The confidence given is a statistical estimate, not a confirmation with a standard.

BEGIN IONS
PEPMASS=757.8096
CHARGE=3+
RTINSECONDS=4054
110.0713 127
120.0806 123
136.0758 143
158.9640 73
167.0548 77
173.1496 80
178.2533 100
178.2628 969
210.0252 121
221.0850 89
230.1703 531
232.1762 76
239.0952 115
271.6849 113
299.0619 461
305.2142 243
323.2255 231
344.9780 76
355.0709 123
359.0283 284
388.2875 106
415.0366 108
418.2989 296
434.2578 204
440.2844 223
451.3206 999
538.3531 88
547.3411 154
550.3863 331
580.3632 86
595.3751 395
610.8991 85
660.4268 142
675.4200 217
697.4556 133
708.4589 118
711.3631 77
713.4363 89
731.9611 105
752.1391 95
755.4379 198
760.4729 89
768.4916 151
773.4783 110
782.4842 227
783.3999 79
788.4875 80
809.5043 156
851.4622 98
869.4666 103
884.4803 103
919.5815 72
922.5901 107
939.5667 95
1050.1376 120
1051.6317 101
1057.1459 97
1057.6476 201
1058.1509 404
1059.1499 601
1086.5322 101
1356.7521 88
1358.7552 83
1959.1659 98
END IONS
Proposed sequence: (tmtpro)-ELIQK(tmtpro)ELTIGSK(tmtpro) (99%)
PTMs: a TMTpro tag on the N-terminus, a TMTpro tag on K5 and a TMTpro tag on K12; Formula: C84[13C]21H182N18[15N]6O29; Error: +1.7 ppm; Explained intensity: 31%; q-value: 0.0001; Protein match: Protein S100-A6 (S100a6, P14069); Protein's organism: Mus musculus; Neutral mass: 2270.407 Da; Residues the ladder does not order: none
Peak identities: 305.2142 whole tag; 434.2578 b1+; 451.3206 y1+; 538.3531 y2+; 547.3411 b2+; 595.3751 y3+; 610.8991 b5++; 660.4268 b3+; 675.4200 b6++; 708.4589 y4+; 731.9611 b7++; 752.1391 parent-NH3+++; 773.4783 b8-H2O++; 782.4842 b8++; 788.4875 b4+; 809.5043 y5+; 919.5815 y11++; 922.5901 y6+; 1051.6317 y7+

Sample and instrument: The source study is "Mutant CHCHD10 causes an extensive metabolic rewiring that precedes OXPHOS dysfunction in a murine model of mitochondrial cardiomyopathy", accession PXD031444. Species sampled: Mus musculus. Sample conditions: material: heart. Proteins were subjected to digestion with trypsin. The instrument was Orbitrap Fusion Lumos, and the fragmentation method was HCD.